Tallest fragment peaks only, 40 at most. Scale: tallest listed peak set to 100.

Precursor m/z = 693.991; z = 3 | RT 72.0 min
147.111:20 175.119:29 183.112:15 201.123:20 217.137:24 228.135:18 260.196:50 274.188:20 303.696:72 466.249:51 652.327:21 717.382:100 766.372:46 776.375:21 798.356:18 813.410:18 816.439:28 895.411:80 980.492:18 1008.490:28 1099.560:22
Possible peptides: {"EVGNGQEGGLMIENYNDIK": "90%"}
Modified residues: none
Chemical formula: C87H138N24O33S
Theoretical neutral mass: 2078.9579 Da
Bond coverage: 6 of 18
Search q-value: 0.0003
Protein's organism: Streptococcus mutans
Observed mass: 2078.951 Da
Annotated peaks: 147.111 y1, 201.123 a2, 228.135 internal GGL, 260.196 y2, 652.327 y5, 766.372 y6, 895.411 y7, 1008.490 y8

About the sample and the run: Derived from Streptococcus mutans serotype C. The sample: material: cytoplasmic membrane; medium: Terleckyj defined medium; genotype: srtA deletion. Digestion protease: trypsin. The spectra were recorded on Q Exactive HF.